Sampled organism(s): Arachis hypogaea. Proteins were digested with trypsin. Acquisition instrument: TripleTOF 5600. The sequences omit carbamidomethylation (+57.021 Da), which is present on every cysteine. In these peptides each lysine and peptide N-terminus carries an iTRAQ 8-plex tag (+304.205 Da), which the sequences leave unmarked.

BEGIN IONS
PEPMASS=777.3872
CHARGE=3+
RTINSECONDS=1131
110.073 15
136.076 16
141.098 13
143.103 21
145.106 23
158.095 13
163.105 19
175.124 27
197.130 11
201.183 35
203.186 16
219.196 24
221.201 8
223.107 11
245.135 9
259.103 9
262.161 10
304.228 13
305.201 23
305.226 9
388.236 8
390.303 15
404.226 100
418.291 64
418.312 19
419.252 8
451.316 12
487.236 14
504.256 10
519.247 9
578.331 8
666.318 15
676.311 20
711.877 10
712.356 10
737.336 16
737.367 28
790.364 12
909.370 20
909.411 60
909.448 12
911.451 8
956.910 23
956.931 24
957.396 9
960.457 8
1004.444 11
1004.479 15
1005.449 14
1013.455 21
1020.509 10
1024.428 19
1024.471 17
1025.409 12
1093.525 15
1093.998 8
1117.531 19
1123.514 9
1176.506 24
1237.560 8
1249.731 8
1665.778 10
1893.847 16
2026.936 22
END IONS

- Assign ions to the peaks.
  404.226 → y4
418.291 → b1
909.411 → y9
737.367 → y7
956.931 → y18^2+
676.311 → int. PSYRGD
1024.428 → y10
136.076 → imm. Y
666.318 → y6
390.303 → a1
158.095 → y1-NH3
504.256 → int. PSYR
1123.514 → y11
519.247 → y5
1237.560 → y12

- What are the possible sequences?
  LPSYRGDNVN(+0.98)GDAFDAASR - 99%

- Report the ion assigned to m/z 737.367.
  The peak at m/z 737.367 is the ion y7, which here means the last 7 residues (AFDAASR), charge 1+.

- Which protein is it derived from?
  Phospho-2-dehydro-3-deoxyheptonate aldolase (Ahy_A10g050833, A0A445BAL3), residues 180 to 198 (other genes whose proteins hold it: 1).

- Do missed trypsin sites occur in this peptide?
  Yes; the enzyme missed 1, after R5.

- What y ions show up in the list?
  y4, y5, y6, y7, y9, y10, y11, y12 and y18.